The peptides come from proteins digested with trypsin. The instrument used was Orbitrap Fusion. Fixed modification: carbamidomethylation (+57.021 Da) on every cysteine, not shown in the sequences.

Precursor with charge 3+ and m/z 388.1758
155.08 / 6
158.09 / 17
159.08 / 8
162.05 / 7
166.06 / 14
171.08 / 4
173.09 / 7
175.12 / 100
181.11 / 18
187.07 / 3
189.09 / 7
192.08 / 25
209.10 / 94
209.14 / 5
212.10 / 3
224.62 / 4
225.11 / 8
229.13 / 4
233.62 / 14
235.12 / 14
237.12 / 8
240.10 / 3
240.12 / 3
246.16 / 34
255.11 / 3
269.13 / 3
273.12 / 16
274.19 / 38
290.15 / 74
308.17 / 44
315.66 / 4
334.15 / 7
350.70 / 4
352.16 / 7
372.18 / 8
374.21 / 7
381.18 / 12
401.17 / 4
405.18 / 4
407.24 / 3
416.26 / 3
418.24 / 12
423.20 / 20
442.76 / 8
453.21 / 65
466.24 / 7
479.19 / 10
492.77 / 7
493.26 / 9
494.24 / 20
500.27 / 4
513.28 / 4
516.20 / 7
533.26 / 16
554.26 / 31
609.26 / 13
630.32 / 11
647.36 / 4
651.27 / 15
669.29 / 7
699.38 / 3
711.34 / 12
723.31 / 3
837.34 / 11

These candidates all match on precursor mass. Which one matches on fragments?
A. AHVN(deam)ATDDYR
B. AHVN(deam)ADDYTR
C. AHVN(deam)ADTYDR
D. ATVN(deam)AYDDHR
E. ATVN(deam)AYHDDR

Option C, AHVN(deam)ADTYDR. b and y ions matched to peaks: 8 for A, 9 for B, 11 for C, 2 for D and 3 for E.

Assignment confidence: 0.99
Fragment annotation:
175.12	y1
209.10	b2
290.15	y2
453.21	y3
308.17	b3
554.26	y4
494.24	b5
423.20	b4
181.11	a2
158.09	y1-NH3
273.12	y2-NH3
651.27	y5-H2O
609.26	b6
837.34	y7-H2O
159.08	internal N(deam)A-CO
669.29	y5
352.16	internal HVN(deam)
466.24	a5
401.17	internal VN(deam)AD
187.07	internal N(deam)A
212.10	b4 2+